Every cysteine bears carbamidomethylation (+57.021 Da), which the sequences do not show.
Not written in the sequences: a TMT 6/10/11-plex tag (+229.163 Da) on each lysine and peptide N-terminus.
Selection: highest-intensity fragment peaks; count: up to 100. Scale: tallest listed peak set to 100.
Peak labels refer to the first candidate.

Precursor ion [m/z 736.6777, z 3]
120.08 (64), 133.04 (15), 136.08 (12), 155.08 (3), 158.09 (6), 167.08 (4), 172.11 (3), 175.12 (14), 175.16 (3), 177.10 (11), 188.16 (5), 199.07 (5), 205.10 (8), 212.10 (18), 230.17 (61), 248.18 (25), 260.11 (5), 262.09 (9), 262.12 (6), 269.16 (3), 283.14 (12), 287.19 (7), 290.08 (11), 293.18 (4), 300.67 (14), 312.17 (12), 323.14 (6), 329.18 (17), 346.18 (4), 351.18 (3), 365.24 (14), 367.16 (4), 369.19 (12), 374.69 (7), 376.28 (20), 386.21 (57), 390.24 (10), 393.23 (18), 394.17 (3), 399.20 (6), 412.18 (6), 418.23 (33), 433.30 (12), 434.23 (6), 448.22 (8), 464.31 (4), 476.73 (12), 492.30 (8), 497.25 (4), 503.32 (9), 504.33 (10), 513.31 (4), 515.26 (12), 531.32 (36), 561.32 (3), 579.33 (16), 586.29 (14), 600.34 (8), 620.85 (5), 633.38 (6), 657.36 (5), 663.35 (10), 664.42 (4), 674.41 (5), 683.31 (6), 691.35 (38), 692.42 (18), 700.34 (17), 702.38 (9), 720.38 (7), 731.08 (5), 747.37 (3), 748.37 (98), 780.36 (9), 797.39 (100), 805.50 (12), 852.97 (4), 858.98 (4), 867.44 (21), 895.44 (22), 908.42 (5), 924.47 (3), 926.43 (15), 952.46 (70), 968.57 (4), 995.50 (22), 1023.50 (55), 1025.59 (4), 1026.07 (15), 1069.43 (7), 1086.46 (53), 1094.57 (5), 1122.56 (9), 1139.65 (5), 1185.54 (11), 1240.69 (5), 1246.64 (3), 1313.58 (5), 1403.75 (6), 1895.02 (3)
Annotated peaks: 175.12 y_1; 386.21 y_4; 515.26 y_5; 586.29 y_6; 700.34 y_7; 797.39 y_8; 399.20 y_8(2+); 926.43 y_9; 1086.46 y_10; 1185.54 y_11; 1313.58 y_13; 287.19 b_1; 418.23 b_2; 531.32 b_3; 691.35 b_4; 748.37 b_5; 895.44 b_6; 952.46 b_7; 1023.50 b_8; 1122.56 b_9; 158.09 y_1-NH3; 312.17 y_3-NH3; 369.19 y_4-NH3; 497.25 y_5-H2O; 683.31 y_7-NH3; 780.36 y_8-NH3; 908.42 y_9-H2O; 1069.43 y_10-NH3; 513.31 b_3-H2O; 390.24 a_2; 503.32 a_3; 663.35 a_4; 720.38 a_5; 867.44 a_6; 924.47 a_7; 995.50 a_8; 1094.57 a_9; 155.08 internal GP; 177.10 internal GF-CO; 205.10 internal GF; 212.10 internal PN; 260.11 internal VC; 262.09 internal CE-CO; 262.12 internal GFG; 283.14 internal PNA; 290.08 internal CE; 412.18 internal EPNA; 120.08 imm. F; 133.04 imm. C(cam); 230.17 tag ion
Rank 1: GMLCGFGAVCEPNAEGPGR
Estimated confidence: very strong, 99%
Elemental formula: C89[13C]4H147N26[15N]O29S3 | Intensity explained: 73% | Cleavages seen: 16 of 18 | Organism: Homo sapiens | Observed mass: 2207.011 Da | Order taken from the database: G16-G18

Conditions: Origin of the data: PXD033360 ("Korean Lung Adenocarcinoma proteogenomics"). Sampled organism(s): Homo sapiens. Sample details: material: lung tissue; clinical group: never-smoker lung adenocarcinoma without EGFR or ALK alteration; extract: tryptic peptides, high-pH reversed-phase fraction, global proteome; fraction: 4. Enzyme: trypsin. Spectra were recorded on Q Exactive using HCD fragmentation.